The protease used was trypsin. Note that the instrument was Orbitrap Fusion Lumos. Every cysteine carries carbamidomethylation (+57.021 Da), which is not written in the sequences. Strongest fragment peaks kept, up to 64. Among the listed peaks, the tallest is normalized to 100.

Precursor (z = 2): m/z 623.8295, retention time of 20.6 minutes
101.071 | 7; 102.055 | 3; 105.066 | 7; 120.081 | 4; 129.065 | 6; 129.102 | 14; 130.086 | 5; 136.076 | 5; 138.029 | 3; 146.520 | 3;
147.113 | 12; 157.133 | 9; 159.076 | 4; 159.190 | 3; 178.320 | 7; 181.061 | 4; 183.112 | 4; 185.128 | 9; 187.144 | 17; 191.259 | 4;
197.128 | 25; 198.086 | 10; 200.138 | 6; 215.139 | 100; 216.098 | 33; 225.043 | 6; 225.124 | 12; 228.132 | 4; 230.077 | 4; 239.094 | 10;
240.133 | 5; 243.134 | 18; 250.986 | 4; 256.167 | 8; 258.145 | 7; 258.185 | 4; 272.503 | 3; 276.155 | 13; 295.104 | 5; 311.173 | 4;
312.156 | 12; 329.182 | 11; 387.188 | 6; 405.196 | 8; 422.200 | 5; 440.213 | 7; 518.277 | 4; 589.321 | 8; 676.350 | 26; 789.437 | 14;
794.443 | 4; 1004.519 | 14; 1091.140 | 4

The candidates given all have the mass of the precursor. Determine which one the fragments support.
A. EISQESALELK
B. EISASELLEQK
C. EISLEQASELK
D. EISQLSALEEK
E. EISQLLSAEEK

Answer: D

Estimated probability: 99%
Ion assignments: {"147.113": "y1", "276.155": "y2", "405.196": "y3", "518.277": "y4", "589.321": "y5", "676.350": "y6", "789.437": "y7", "1004.519": "y9", "243.134": "b2", "129.102": "y1-H2O", "130.086": "y1-NH3", "258.145": "y2-H2O", "387.188": "y3-H2O", "225.124": "b2-H2O", "312.156": "b3-H2O", "440.213": "b4-H2O", "102.055": "a1", "215.139": "a2", "157.133": "AL-CO internal", "159.076": "SA internal", "185.128": "AL internal", "198.086": "SQ-H2O internal", "216.098": "SQ internal", "311.173": "ISQ-H2O internal", "329.182": "ISQ internal", "101.071": "imm(Q)"}